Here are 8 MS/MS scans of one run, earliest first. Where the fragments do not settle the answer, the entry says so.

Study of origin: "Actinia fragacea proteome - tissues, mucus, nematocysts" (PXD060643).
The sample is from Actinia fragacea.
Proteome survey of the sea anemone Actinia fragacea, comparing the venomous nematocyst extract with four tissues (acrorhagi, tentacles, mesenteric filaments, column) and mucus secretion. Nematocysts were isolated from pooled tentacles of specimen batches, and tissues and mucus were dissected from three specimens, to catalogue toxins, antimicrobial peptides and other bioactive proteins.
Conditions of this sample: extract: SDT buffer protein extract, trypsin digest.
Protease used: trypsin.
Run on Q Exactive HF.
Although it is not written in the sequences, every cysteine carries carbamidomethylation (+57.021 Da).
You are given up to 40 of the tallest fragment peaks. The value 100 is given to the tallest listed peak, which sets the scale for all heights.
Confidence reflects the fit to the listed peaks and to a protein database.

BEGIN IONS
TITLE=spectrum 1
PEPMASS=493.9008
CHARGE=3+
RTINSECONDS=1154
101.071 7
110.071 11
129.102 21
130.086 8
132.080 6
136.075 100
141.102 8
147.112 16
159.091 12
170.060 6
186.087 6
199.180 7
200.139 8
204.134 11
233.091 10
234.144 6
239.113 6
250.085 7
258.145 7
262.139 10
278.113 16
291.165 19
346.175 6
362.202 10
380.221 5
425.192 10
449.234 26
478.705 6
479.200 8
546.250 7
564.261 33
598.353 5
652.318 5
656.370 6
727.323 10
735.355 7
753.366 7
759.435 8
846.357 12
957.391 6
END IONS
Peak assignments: {"immonium H": 110.071, "y1-18": 129.102, "y1-17": 130.086, "immonium Y": 136.075, "y1": 147.112, "immonium W": 159.091, "y2": 204.134, "int. TH": 239.113, "y3": 291.165, "y4": 362.202, "b3": 425.192, "y5": 449.234, "y6-18": 546.250, "y6": 564.261, "b6": 652.318, "y7": 727.323, "b7-18": 735.355, "b7": 753.366}
Top candidate: WTHVAGTYDSASGK 0.99

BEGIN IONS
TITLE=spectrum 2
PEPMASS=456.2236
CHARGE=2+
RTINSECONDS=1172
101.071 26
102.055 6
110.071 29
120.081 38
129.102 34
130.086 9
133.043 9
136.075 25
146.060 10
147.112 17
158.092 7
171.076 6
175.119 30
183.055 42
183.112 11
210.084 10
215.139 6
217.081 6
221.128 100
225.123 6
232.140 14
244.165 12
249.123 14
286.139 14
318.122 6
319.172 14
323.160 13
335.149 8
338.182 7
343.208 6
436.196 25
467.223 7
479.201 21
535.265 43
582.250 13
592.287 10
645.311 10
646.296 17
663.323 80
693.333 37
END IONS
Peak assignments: {"immonium Q": 101.071, "immonium F": 120.081, "immonium C(cam)": 133.043, "y1-17": 158.092, "y1": 175.119, "a2": 221.128, "b2": 249.123, "y2-17": 318.122, "y5-18^2": 323.160, "y2": 335.149, "y3": 436.196, "y4": 535.265, "y5-18": 645.311, "y5-17": 646.296, "y5": 663.323}
Top candidate: TFQVTCR 0.99

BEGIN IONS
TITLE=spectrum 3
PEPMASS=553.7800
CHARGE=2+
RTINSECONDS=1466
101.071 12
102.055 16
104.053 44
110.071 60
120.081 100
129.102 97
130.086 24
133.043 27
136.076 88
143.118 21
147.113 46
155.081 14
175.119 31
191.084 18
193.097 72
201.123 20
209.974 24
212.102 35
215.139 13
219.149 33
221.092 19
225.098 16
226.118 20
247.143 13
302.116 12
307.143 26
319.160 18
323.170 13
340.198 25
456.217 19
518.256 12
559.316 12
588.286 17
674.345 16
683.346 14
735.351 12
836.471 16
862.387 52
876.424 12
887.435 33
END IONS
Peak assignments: {"immonium Q": 101.071, "immonium M": 104.053, "y1-18": 129.102, "y1-17": 130.086, "y1": 147.113, "a2": 191.084, "b3-18": 302.116, "y5": 559.316, "y6": 674.345}
Top candidate: MSTLDQGLNK 0.90

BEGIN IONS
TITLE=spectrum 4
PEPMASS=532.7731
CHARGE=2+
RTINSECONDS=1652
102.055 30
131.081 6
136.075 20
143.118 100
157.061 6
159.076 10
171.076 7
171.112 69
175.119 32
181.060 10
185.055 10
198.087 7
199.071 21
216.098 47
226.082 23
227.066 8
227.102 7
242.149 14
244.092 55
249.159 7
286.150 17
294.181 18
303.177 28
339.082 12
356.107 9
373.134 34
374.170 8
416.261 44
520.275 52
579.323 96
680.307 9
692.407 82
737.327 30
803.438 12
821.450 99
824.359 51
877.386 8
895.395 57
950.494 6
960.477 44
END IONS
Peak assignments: {"immonium E": 102.055, "immonium Y": 136.075, "y1": 175.119, "a2": 216.098, "b2-18": 226.082, "b2-17": 227.066, "b2": 244.092, "y2-17": 286.150, "y2": 303.177, "b3-17": 356.107, "b3": 373.134, "y3": 416.261, "y4": 579.323, "y5": 692.407, "y6-18": 803.438, "y6": 821.450, "y7": 950.494}
Top candidate: NEELYIQR 0.99
Another precursor seems to contribute: GLASGCPEFK/2 at m/z 533.26, with b2 171.112, b3 242.149, y2 294.181, y4 520.275, y5 680.307, y6 737.327, y7 824.359, y8 895.395

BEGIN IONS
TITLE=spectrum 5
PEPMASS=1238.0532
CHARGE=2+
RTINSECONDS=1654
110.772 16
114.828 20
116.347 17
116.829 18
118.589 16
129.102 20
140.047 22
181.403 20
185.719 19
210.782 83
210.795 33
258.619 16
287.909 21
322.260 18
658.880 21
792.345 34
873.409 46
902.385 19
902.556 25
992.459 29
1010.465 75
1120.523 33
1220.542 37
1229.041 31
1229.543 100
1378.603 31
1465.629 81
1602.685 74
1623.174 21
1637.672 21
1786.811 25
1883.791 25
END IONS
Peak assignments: {"y7": 792.345, "b8": 873.409, "y9": 992.459, "b9": 1010.465, "y10": 1120.523, "precursor-18^2": 1229.041, "precursor-17^2": 1229.543, "y12": 1378.603, "y13": 1465.629, "y14": 1602.685, "y16": 1786.811}
Top candidate: GMKEENALHSEEQTVSESENAR 0.90

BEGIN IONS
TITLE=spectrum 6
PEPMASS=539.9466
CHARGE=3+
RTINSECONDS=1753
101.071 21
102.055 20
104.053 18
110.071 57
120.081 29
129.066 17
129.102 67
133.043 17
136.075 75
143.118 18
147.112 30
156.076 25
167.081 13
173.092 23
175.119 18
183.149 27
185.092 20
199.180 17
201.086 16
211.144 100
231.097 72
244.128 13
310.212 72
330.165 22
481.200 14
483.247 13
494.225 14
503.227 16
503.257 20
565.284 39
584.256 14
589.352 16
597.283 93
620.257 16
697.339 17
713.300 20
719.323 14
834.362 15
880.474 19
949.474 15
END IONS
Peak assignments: {"immonium Q": 101.071, "immonium M": 104.053, "y1-18": 129.102, "y1": 147.112, "b2-17": 211.144, "y2-17": 244.128, "y4": 503.257}
Top candidate: VKLDVMTNDVNQNK 0.60; alternatively another sequence or form 0.40

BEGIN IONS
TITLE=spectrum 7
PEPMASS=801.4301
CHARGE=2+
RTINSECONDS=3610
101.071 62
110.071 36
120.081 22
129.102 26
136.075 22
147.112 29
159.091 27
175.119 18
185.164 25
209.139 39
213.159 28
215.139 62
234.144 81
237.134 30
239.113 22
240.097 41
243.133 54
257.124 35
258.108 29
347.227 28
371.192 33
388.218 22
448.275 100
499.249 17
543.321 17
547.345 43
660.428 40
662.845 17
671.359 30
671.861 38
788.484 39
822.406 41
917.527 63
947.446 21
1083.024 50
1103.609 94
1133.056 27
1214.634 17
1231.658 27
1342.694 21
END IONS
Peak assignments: {"immonium Q": 101.071, "y1-18": 129.102, "y1": 147.112, "immonium W": 159.091, "int. LV-28": 185.164, "int. LV": 213.159, "a2": 215.139, "y2": 234.144, "int. EQ-18": 240.097, "b2": 243.133, "int. QQ": 257.124, "int. EQ": 258.108, "y3": 347.227, "b3": 371.192, "y4": 448.275, "b4": 499.249, "y5": 547.345, "y6": 660.428, "y11-18^2": 671.359, "y11-18^2 iso1": 671.861, "y7": 788.484, "y8": 917.527, "y9": 1103.609, "y10-17": 1214.634, "y10": 1231.658, "y11-17": 1342.694}
Top candidate: LEQQWEQLVTISK 0.99

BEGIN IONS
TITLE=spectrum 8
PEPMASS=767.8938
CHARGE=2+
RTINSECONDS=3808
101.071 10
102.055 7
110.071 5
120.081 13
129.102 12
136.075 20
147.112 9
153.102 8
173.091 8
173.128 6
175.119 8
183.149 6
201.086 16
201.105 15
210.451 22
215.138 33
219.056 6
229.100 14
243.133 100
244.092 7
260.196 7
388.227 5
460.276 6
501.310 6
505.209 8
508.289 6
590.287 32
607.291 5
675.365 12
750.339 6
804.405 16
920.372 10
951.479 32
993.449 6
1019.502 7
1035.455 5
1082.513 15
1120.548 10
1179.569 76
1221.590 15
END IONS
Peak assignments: {"immonium Q": 101.071, "immonium E": 102.055, "immonium F": 120.081, "y1-18": 129.102, "y1": 147.112, "int. AE-28": 173.091, "int. AE": 201.086, "int. PM-28": 201.105, "a2": 215.138, "int. PM": 229.100, "b2": 243.133, "y2": 260.196, "y4": 460.276, "int. PMFE": 505.209, "y10^2": 590.287, "y6": 675.365, "y7": 804.405, "y8": 951.479, "y9": 1082.513, "y10": 1179.569}
Top candidate: LEIPMFESQAEIK 0.99